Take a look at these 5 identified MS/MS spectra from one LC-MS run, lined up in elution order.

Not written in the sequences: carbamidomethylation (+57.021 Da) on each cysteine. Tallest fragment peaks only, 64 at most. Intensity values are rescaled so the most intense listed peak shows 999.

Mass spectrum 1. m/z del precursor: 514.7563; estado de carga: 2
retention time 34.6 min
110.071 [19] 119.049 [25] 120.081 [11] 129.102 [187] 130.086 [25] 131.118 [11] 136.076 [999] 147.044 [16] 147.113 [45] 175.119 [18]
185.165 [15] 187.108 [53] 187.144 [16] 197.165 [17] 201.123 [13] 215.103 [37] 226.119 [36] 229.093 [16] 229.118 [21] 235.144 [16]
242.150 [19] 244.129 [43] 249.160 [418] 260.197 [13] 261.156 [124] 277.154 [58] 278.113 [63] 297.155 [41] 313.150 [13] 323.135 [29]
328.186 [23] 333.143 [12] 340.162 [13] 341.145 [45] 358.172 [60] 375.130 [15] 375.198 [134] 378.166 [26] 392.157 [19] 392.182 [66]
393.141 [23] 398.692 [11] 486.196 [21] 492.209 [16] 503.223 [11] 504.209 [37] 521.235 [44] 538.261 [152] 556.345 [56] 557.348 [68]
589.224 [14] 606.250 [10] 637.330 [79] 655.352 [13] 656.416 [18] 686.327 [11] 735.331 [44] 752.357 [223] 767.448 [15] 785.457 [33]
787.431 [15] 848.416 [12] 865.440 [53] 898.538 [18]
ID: YLDVYNNK (99%)
Elemental formula: C47H69N11O15 | Order not shown by the fragments: none
Peak annotations: 136.076 -> imm Y, 249.160 -> a2, 752.357 -> y6, 129.102 -> y1-H2O, 538.261 -> y4, 375.198 -> y3, 261.156 -> y2, 637.330 -> y5, 392.182 -> b3, 278.113 -> internal-YN, 358.172 -> y3-NH3, 277.154 -> b2, 865.440 -> y7, 187.108 -> internal-DV-CO, 147.113 -> y1, 521.235 -> y4-NH3, 735.331 -> y6-NH3, 244.129 -> y2-NH3, 215.103 -> internal-DV, 378.166 -> internal-DVY, 130.086 -> y1-NH3, 328.186 -> internal-LDV, 229.118 -> internal-LD, 392.157 -> internal-YNN, 492.209 -> internal-DVYN, 229.093 -> internal-NN, 201.123 -> internal-LD-CO, 848.416 -> y7-NH3

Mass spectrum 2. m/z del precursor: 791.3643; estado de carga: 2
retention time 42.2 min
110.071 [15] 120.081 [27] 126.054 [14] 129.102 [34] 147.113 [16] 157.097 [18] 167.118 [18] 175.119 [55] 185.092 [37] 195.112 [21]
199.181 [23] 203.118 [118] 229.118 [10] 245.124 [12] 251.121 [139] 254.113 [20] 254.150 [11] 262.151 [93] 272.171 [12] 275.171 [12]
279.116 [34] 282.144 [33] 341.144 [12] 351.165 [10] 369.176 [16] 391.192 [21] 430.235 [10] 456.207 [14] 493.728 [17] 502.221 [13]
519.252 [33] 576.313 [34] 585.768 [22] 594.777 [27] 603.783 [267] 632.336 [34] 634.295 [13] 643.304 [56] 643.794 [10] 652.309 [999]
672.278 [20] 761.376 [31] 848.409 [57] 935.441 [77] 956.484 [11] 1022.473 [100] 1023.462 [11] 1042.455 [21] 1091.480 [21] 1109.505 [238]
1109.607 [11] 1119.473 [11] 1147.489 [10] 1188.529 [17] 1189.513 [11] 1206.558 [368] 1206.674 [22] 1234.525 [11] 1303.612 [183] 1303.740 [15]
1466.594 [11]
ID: FMPPSSSSELQESR (99%)
Elemental formula: C66H104N18O25S | Order not shown by the fragments: F1-M2
Peak annotations: 652.309 -> y12++, 1206.558 -> y11, 603.783 -> y11++, 1109.505 -> y10, 1303.612 -> y12, 251.121 -> a2, 1022.473 -> y9, 262.151 -> y2, 935.441 -> y8, 848.409 -> y7, 643.304 -> y12-H2O++, 175.119 -> y1, 185.092 -> internal-PS, 279.116 -> b2, 632.336 -> y5, 282.144 -> internal-PPS, 519.252 -> y4, 761.376 -> y6, 120.081 -> imm F, 594.777 -> y11-H2O++, 391.192 -> y3, 195.112 -> internal-PP, 167.118 -> internal-PP-CO, 157.097 -> internal-PS-CO, 369.176 -> internal-PPSS, 456.207 -> internal-PPSSS, 502.221 -> y4-NH3, 245.124 -> y2-NH3, 643.794 -> y12-NH3++

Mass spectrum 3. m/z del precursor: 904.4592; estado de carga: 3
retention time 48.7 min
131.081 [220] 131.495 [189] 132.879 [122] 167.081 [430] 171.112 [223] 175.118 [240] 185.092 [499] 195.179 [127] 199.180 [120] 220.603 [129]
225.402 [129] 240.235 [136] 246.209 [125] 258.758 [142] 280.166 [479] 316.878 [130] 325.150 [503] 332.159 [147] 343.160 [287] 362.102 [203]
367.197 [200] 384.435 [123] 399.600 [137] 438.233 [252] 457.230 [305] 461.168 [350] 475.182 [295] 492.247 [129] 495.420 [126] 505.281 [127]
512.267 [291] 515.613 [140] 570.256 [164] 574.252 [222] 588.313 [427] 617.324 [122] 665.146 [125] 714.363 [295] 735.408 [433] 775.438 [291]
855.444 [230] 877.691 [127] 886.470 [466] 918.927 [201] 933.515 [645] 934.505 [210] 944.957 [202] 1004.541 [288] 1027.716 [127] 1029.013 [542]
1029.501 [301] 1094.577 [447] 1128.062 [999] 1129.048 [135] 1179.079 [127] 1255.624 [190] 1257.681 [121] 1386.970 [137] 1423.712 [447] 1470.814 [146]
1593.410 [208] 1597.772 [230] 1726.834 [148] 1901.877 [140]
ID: SAPSIPTPAYQSSPAGGHAPTPPTPAPR at M+1 (90%)
Elemental formula: C120H184N34O38 | Order not shown by the fragments: S1-S4, P6-T7, P8-A9, Y10-H18, P20-T21, P22-P27
Peak annotations: 1128.062 -> y23++, 933.515 -> y9, 1029.013 -> y21++, 325.150 -> b4-H2O, 735.408 -> y7, 1004.541 -> y10, 343.160 -> b4, 438.233 -> b5-H2O, 175.118 -> y1, 131.081 -> a2, 944.957 -> y19++, 367.197 -> internal-PTPA, 332.159 -> internal-PAY

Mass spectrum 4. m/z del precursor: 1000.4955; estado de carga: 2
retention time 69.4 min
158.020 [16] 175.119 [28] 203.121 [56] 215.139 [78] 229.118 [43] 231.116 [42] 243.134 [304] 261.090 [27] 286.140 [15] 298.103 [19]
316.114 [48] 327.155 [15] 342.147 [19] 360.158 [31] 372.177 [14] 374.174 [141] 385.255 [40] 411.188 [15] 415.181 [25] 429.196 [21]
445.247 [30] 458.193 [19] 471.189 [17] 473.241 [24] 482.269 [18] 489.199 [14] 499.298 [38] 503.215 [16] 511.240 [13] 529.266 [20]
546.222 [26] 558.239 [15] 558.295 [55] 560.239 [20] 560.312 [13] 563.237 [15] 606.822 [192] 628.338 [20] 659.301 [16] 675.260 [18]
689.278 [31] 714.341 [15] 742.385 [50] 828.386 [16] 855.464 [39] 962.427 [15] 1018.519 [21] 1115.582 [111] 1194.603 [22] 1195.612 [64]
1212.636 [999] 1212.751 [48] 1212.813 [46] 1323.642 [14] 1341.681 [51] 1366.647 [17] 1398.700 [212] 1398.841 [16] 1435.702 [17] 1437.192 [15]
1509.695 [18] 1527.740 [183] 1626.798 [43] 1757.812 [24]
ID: IEMVEGEPPYLNENPLR (99%)
Elemental formula: C88H138N22O29S | Order not shown by the fragments: I1-E2, P9-Y10, P15-L16
Peak annotations: 1212.636 -> y10, 243.134 -> b2, 1398.700 -> y12, 606.822 -> y10++, 1527.740 -> y13, 374.174 -> b3, 1115.582 -> y9, 215.139 -> a2, 1195.612 -> y10-NH3, 203.121 -> internal-MV-CO, 558.295 -> y9++, 1341.681 -> y11, 742.385 -> y6, 316.114 -> internal-EGE, 229.118 -> internal-VE, 1626.798 -> y14, 231.116 -> internal-MV, 385.255 -> y3, 855.464 -> y7, 499.298 -> y4, 360.158 -> internal-EMV, 445.247 -> a4, 175.119 -> y1, 261.090 -> internal-EM, 415.181 -> internal-VEGE, 473.241 -> b4, 628.338 -> y5, 342.147 -> internal-EMV-H2O, 298.103 -> internal-EGE-H2O, 482.269 -> y4-NH3, 659.301 -> b6, 714.341 -> internal-PPYLNE, 286.140 -> internal-VEG, 489.199 -> internal-EMVE

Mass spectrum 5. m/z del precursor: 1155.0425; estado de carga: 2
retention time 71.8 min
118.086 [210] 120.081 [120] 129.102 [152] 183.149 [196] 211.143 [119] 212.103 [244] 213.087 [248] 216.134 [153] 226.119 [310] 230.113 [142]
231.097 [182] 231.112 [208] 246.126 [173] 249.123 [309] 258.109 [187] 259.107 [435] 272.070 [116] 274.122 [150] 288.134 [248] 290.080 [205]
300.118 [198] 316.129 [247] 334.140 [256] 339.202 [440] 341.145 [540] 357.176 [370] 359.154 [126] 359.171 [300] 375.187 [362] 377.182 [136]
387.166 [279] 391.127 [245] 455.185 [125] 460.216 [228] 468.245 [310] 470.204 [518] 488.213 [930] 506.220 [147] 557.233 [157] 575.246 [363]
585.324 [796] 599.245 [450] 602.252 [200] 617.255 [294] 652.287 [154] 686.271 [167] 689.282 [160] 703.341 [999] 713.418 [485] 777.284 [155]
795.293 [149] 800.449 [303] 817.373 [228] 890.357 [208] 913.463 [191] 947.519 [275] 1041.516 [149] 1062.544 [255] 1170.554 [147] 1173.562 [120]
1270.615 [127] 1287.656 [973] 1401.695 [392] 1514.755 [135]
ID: EFGATECINPQDFSKPIQEV (99%)
Elemental formula: C101H153N25O35S | Order not shown by the fragments: E1-G3, A4-T5, E6-C7, P10-Q11, P16-I17, Q18-E19
Peak annotations: 703.341 -> internal-PQDFSK, 1287.656 -> y11, 488.213 -> b5-H2O, 585.324 -> y5, 341.145 -> internal-PQD, 713.418 -> y6, 339.202 -> internal-PIQ, 259.107 -> b2-H2O, 1401.695 -> y12, 357.176 -> y3-H2O, 575.246 -> internal-PQDFS, 375.187 -> y3, 468.245 -> internal-PIQE, 226.119 -> internal-PQ, 249.123 -> a2, 800.449 -> y7, 617.255 -> b6-H2O, 387.166 -> b4-H2O, 947.519 -> y8, 334.140 -> b3, 1062.544 -> y9, 213.087 -> internal-TE-H2O, 316.129 -> b3-H2O, 391.127 -> internal-TEC, 212.103 -> internal-NP, 118.086 -> y1, 290.080 -> internal-EC, 183.149 -> internal-PI-CO, 258.109 -> internal-QE, 231.097 -> internal-TE, 246.126 -> internal-CI-CO, 777.284 -> b7-H2O, 216.134 -> internal-SK, 274.122 -> internal-CI, 795.293 -> b7, 506.220 -> b5, 230.113 -> internal-GAT, 377.182 -> internal-FGAT, 1270.615 -> y11-NH3, 359.154 -> internal-GATE, 455.185 -> internal-NPQD, 120.081 -> imm F, 1173.562 -> y10-NH3, 211.143 -> internal-PI, 272.070 -> internal-EC-H2O

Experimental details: The sample was obtained from Homo sapiens. Experimental condition: clinical group: histologically normal; time: adult; material: B cells; extract: basic reversed-phase peptide fractionation; method: basic reversed-phase fractionation, LTQ Orbitrap Elite; fraction: 06. Fragmentation | HCD.